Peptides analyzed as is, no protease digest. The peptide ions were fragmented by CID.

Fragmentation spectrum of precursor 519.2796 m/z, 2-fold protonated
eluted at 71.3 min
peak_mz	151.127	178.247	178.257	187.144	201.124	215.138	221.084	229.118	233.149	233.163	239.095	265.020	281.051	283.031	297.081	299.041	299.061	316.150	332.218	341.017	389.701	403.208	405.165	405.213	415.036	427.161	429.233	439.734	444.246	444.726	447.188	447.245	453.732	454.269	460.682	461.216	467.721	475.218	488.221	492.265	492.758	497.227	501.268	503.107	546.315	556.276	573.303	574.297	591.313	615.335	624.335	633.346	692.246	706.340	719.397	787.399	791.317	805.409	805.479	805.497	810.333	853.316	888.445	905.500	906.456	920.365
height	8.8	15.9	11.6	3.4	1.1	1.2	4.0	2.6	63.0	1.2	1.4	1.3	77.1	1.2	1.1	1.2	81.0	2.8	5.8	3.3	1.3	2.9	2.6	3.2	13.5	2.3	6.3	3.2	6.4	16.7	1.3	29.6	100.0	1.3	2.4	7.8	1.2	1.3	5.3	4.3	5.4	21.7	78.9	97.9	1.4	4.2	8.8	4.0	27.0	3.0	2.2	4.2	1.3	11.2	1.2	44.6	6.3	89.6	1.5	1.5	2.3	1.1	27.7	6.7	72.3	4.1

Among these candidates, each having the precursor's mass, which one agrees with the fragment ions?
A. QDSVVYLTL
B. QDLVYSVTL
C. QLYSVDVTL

C, sequence QLYSVDVTL.

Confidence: confident, 99%
Peak identities: 215.14 = y2-H2O | 233.15 = y2 | 316.15 = internal DVT | 332.22 = y3 | 405.21 = b3 | 429.23 = y4-H2O | 447.25 = y4 | 475.22 = b4-NH3 | 546.32 = y5 | 573.30 = b5-H2O | 591.31 = b5 | 615.34 = y6-H2O | 633.35 = y6 | 706.34 = b6 | 787.40 = b7-H2O | 805.41 = b7 | 888.45 = b8-H2O | 906.46 = b8